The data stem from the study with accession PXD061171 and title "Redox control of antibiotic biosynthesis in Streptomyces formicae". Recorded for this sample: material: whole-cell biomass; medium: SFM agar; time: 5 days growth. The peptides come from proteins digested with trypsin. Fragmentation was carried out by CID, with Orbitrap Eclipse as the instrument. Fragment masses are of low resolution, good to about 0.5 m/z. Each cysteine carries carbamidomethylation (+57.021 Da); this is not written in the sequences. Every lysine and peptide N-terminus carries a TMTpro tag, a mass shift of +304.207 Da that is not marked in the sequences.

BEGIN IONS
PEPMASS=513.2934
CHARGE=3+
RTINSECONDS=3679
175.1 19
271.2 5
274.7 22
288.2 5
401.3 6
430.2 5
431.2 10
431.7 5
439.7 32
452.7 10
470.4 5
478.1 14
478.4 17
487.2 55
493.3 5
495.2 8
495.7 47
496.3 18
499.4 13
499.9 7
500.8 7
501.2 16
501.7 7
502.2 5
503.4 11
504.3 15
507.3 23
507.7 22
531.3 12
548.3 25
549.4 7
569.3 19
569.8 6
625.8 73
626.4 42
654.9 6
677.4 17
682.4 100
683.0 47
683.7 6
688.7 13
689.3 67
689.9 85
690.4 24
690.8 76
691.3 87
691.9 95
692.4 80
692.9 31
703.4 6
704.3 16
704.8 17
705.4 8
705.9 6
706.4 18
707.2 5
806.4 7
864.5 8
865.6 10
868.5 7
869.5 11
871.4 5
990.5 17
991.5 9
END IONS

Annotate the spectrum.
175.1 y1 +R, 288.2 y2 +L, 401.3 y3 +L, 677.4 y5 +EF, 806.4 y6 +E, 431.2 b5²⁺, 569.3 b7²⁺ +EF, 625.8 b8²⁺ +L, 682.4 b9²⁺ +L, 271.2 y2-NH3, 274.7 b2²⁺ or y4²⁺, 495.7 y8²⁺ or b6²⁺, 531.3 b2-NH3 or y4-NH3, 548.3 y4 or b2, 990.5 y8 or b6, 507.3 parent-H2O³⁺

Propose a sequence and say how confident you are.
SRPSEEFLLR (almost certain)

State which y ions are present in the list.
y1, y2, y3, y5 and y6.

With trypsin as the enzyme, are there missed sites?
The peptide contains none.